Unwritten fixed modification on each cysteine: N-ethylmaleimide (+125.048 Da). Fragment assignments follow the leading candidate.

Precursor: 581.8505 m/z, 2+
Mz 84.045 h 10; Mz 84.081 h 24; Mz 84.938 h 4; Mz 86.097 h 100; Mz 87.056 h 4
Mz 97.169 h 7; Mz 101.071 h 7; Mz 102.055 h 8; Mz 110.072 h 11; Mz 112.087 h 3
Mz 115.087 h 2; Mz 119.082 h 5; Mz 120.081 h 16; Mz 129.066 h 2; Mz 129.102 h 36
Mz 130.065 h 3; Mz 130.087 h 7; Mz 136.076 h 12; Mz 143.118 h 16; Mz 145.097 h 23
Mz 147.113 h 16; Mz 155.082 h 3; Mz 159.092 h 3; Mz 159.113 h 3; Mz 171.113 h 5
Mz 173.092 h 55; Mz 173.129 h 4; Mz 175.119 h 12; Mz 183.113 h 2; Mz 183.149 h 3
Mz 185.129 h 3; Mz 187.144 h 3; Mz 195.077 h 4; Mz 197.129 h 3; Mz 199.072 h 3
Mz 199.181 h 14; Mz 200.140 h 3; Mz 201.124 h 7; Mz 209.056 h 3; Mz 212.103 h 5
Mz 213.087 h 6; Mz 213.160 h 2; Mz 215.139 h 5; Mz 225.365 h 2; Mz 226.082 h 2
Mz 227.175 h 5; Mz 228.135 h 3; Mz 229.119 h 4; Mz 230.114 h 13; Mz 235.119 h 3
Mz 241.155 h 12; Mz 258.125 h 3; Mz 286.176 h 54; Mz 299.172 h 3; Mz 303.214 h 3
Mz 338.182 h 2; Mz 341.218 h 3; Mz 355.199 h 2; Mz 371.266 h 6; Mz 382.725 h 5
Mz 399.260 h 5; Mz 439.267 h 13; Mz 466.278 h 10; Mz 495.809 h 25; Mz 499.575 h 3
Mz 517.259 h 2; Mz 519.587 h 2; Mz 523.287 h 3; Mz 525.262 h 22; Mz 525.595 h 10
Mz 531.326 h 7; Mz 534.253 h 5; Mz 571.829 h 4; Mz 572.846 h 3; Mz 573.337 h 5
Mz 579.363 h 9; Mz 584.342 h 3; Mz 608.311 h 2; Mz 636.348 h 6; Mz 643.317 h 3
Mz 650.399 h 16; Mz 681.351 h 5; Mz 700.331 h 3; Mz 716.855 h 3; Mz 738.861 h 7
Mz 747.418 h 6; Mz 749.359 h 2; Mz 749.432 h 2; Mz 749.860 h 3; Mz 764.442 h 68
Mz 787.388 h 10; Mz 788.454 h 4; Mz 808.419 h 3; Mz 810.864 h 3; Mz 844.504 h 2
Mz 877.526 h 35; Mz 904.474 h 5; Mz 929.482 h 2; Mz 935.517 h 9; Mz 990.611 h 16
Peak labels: [(147.113, "y1 +K"), (303.214, "y2 +R"), (466.278, "y3 +Y"), (579.363, "y4 +I"), (650.399, "y5 +A"), (764.442, "y6 +N"), (382.725, "y6++"), (877.526, "y7 +I"), (439.267, "y7++"), (990.611, "y8 +L"), (495.809, "y8++"), (531.326, "y9++ +A"), (173.092, "b2 +TA"), (286.176, "b3 +L"), (399.260, "b4 +I"), (584.342, "b6 +NA"), (129.102, "y1-H2O"), (130.087, "y1-NH3"), (747.418, "y6-NH3"), (155.082, "b2-H2O"), (145.097, "a2"), (371.266, "a4"), (572.846, "prec-H2O++"), (573.337, "prec-NH3++"), (185.129, "internal AL"), (199.181, "internal LI-CO"), (200.140, "internal IN-CO"), (227.175, "internal LI"), (228.135, "internal IN"), (299.172, "internal INA"), (341.218, "internal LIN"), (84.081, "K-NH3 immonium"), (86.097, "L/I immonium"), (87.056, "N immonium"), (112.087, "R-NH3 immonium"), (136.076, "Y immonium")]
Assignment: TALINAIYRK
Confidence in the match: 99%
Runners-up: none
Modifications: none
Formula: C53H91N15O14
Theoretical neutral mass: 1161.6870 Da
Cleavages seen: 9 of 9
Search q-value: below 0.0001
Neutral mass: 1161.686 Da

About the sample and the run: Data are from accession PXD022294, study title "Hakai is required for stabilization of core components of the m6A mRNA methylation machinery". Sample species: Drosophila melanogaster. Conditions of this sample: strain: S2R+; material: cells; genotype: control knockdown (lacZ dsRNA). Digest: trypsin. Which instrument and fragmentation? Q Exactive Plus and HCD.